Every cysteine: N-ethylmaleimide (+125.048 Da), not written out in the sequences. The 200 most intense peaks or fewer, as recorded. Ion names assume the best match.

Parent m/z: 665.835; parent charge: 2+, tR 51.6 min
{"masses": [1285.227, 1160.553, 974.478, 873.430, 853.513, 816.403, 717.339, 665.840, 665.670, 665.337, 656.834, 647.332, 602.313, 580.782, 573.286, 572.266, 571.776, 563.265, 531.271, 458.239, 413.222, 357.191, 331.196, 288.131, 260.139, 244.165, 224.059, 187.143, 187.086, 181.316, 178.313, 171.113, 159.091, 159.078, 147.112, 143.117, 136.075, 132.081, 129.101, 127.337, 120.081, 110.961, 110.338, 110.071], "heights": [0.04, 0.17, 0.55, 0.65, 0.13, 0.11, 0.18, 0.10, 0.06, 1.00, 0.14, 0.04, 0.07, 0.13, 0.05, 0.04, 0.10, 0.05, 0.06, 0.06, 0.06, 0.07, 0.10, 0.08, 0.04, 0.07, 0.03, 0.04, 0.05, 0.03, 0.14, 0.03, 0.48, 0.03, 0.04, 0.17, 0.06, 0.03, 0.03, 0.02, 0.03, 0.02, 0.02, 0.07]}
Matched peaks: [(147.112, "y1"), (244.165, "y2"), (331.196, "y3"), (531.271, "y5"), (602.313, "y6"), (717.339, "y7"), (816.403, "y8"), (873.430, "y9"), (974.478, "y10"), (1160.553, "y11"), (580.782, "y11²⁺"), (171.113, "b2"), (357.191, "b3"), (458.239, "b4"), (129.101, "y1-H2O"), (571.776, "y11-H2O²⁺"), (572.266, "y11-NH3²⁺"), (143.117, "a2"), (656.834, "precursor-H2O²⁺"), (260.139, "int(WT-CO)"), (288.131, "int(WT)"), (159.091, "Imm-W")]
Best candidate: GIWTGVDAAQ(deam)SPK, high
Mods: deamidation on Q10; Calculated monoisotopic mass: 1329.6565 Da; Explained intensity: 62%; Precursor neutral mass: 1329.655 Da; Order not fixed by the main ion series: G1-I2, A9-Q10

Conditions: Species in the dataset: Yarrowia lipolytica and Rhodotorula toruloides. Digestion of the proteins employed trypsin. The data were collected using HCD fragmentation.